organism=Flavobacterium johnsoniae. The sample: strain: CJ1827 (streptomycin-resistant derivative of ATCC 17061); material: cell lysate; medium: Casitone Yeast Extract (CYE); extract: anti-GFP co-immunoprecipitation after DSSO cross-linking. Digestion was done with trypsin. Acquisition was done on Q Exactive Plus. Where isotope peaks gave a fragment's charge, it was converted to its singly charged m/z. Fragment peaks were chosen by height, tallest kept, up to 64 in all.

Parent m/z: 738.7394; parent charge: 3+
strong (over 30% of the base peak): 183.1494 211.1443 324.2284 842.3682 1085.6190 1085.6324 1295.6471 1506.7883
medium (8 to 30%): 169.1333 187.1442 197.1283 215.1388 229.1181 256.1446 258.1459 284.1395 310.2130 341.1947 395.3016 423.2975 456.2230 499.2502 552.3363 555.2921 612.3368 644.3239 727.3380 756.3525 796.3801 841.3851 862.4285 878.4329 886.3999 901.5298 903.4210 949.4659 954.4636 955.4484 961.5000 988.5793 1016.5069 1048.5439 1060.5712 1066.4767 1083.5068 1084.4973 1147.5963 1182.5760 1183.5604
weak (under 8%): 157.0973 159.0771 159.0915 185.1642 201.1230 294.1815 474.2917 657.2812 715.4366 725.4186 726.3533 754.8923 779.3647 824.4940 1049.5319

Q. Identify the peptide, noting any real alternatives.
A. VEQNEGVFIIPSSVQIIVDK (prob. 0.99)

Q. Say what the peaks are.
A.
a2 201.1230
b2 229.1181
y4 474.2917
b6 657.2812
y6 715.4366
b7 756.3525
b8-NH3 886.3999
y8 901.5298
b8 903.4210
b9 1016.5069
y10 1085.6190

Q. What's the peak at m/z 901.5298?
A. The signal at m/z 901.5298 corresponds to y8, namely the last 8 residues (SVQIIVDK), charge 1+.